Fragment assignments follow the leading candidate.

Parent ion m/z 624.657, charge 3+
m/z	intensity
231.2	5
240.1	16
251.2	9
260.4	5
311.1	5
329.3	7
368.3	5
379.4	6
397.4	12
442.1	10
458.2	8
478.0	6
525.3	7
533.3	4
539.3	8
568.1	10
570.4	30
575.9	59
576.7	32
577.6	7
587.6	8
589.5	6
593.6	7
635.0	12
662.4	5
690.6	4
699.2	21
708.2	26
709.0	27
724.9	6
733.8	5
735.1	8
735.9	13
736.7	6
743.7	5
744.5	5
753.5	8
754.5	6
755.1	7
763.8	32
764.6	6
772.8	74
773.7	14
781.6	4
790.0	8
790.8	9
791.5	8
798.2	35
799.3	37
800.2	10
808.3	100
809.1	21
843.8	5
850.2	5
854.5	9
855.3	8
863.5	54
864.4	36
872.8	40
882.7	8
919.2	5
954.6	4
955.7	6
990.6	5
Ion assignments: 260.4 is y2, 397.4 is y3, 525.3 is y4, 753.5 is y6, 882.7 is y7, 708.2 is y12++, 772.8 is y13++, 808.3 is y14++, 539.3 is y14+++, 329.3 is b3, 458.2 is b4, 990.6 is b9, 863.5 is b15++, 240.1 is b2-H2O, 311.1 is b3-H2O, 854.5 is b15-H2O++, 575.9 is b15+++ or y15-H2O+++
Likeliest peptide: (ac)-SQAEFDKAAEEVKHLK
Assignment confidence: 99%
Lower-ranked matches: none found
PTMs: acetylation on the N-terminus | Molecular formula: C82H130N22O28 | Calculated monoisotopic mass: 1870.9425 Da | Share of listed intensity explained: 42% | Bonds covered: 9 of 15 | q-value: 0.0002 | Species: Bos taurus

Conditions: Sample organism: Bos taurus. Conditions of this sample: material: brain cortex; health: healthy; treatment: aged (16-24 years). The protein sample was treated with trypsin for digestion. Instrument and fragmentation method: LTQ Orbitrap, CID. Low-resolution MS/MS; allow 0.5 m/z on fragment masses.